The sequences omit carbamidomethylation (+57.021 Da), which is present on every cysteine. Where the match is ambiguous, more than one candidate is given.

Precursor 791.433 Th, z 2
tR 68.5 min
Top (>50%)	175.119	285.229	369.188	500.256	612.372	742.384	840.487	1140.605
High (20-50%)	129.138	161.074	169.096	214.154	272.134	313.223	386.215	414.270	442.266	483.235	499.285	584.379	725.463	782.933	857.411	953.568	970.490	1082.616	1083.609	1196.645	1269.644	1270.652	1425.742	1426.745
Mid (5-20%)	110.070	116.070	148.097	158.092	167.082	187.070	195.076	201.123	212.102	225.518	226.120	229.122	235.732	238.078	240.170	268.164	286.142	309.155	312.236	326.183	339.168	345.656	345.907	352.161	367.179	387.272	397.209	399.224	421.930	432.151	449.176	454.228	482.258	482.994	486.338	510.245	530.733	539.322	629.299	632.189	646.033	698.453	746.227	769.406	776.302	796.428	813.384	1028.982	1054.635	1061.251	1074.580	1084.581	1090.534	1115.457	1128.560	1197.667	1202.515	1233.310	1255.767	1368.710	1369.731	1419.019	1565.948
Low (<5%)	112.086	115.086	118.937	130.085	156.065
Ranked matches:
1. K[Dimethyl]GVEGLIDIENPNR (confidence 0.60)
2. [Dimethyl]-KGVEGLIDIENPNR (confidence 0.30)
The doubt is over which residue is modified.
Organism: Mus musculus
Observed mass: 1580.851 Da
Peaks accounted for, assuming the first:
840.487  b8
742.384  y6
175.119  y1
285.229  a3
500.256  y4
612.372  b6
1140.605  y10
369.188  y3-NH3
442.266  b4
584.379  a6
1426.745  y13 iso1
414.270  a4
386.215  y3
1425.742  y13
499.285  b5
970.490  y8
313.223  b3
725.463  b7
857.411  y7
129.138  a1
1270.652  y11 iso1
483.235  y4-NH3
272.134  y2-NH3
214.154  b2
953.568  b9
1269.644  y11
1196.645  b11
782.933  parent-NH3^2+
1082.616  b10
212.102  internal NP
158.092  y1-NH3
629.299  y5
1368.710  y12
454.228  internal IENP
399.224  internal VEGL
286.142  internal GVE
187.070  internal EG
482.258  b5-NH3
112.086  immonium R-NH3

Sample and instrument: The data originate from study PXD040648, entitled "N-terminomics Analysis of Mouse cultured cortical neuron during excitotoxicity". organism=Mus musculus. Conditions of this sample: strain: C57BL/6; material: primary cortical neurons (embryonic, 7 days in vitro); medium: neurobasal medium with B27; extract: N-terminal peptide enrichment (TAILS); fraction: fraction 2. Digestion enzyme: trypsin. The measurements used LTQ Orbitrap as the mass spectrometer and HCD for fragmentation.